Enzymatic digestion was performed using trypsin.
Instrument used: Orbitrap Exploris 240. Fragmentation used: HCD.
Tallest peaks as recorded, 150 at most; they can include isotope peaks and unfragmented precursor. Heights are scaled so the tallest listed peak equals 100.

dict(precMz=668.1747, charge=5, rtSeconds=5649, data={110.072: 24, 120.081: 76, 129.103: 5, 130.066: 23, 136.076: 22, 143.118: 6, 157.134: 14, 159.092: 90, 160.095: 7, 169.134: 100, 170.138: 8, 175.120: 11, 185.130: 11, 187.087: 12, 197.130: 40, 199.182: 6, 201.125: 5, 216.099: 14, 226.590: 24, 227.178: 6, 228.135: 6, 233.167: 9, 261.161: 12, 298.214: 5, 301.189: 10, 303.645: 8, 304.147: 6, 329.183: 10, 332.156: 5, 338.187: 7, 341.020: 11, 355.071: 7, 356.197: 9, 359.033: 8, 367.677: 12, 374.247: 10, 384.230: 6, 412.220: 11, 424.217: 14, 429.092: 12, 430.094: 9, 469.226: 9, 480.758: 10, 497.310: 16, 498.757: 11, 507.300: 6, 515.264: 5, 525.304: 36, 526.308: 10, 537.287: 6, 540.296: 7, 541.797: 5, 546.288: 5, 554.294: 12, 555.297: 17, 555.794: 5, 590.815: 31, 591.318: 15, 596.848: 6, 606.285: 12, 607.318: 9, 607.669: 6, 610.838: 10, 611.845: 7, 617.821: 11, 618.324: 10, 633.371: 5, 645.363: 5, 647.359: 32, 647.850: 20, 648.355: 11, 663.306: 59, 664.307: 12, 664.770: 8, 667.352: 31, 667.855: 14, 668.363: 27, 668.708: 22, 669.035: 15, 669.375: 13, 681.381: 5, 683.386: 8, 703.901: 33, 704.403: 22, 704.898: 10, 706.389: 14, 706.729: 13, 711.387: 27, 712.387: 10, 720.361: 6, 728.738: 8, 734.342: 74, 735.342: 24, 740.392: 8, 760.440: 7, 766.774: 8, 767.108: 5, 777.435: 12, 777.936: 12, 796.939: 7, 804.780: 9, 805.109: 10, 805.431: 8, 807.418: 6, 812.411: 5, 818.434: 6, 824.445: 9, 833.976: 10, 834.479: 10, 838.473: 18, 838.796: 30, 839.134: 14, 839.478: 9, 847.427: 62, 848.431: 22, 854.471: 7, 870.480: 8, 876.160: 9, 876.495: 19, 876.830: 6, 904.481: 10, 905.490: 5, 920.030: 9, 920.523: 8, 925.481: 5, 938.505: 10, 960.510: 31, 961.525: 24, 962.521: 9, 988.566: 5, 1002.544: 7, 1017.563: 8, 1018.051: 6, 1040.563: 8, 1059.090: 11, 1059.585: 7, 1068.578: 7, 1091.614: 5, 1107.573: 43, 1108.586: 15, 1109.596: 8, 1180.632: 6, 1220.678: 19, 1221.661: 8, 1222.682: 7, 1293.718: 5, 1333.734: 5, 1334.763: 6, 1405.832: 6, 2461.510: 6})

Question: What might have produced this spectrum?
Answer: PVTGGLWLTDIAHHHLAIAILFLIAGHMYR
ID confidence: very high

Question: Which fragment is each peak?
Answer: 175.120 y1 +R; 338.187 y2 +Y; 469.226 y3 +M; 606.285 y4 +H; 303.645 y4++; 663.306 y5 +G; 332.156 y5++; 734.342 y6 +A; 367.677 y6++; 847.427 y7 +I; 424.217 y7++; 960.510 y8 +L; 480.758 y8++; 1107.573 y9 +F; 554.294 y9++; 1220.678 y10 +L; 610.838 y10++; 1333.734 y11 +I; 920.030 y16++; 988.566 y17++ +H; 728.738 y19+++ +AH; 804.780 y21+++ +DI; 838.473 y22+++ +T; 876.160 y23+++ +L; 197.130 b2 +PV; 412.220 b5 +TGG; 525.304 b6 +L; 711.387 b7 +W; 818.434 b15++; 607.318 b17+++ +LA; 1002.544 b19++ +IA; 1059.090 b20++ +I; 706.389 b20+++; 507.300 b6-H2O; 169.134 a2; 497.310 a6; 683.386 a7; 664.770 parent-NH3^5; 157.134 internal IA-CO; 185.130 internal IA; 199.182 internal IL-CO; 201.125 internal VT; 216.099 internal TGG; 227.178 internal IL; 228.135 internal GGL; 233.167 internal LF-CO; 261.161 internal LF; 298.214 internal LAI; 329.183 internal TGGL; 374.247 internal ILF; 110.072 imm(H); 120.081 imm(F); 136.076 imm(Y); 159.092 imm(W); 160.095 imm(W) isotope; 170.138 a2 isotope; 304.147 y4++ isotope; 526.308 b6 isotope; 664.307 y5 isotope; 706.729 b20+++ isotope; 712.387 b7 isotope; 735.342 y6 isotope; 805.109 y21+++ isotope; 848.431 y7 isotope; 876.495 y23+++ isotope; 876.830 y23+++ 2nd isotope; 920.523 y16++ isotope; 1059.585 b20++ isotope; 1108.586 y9 isotope; 1109.596 y9 2nd isotope

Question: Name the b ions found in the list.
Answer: b2, b5, b6, b7, b15, b17, b19 and b20.

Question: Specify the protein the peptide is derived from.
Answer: Photosystem I P700 chlorophyll a apoprotein A1 (psaA, P56766), residues 281 to 310; number of other genes with the same peptide: 1.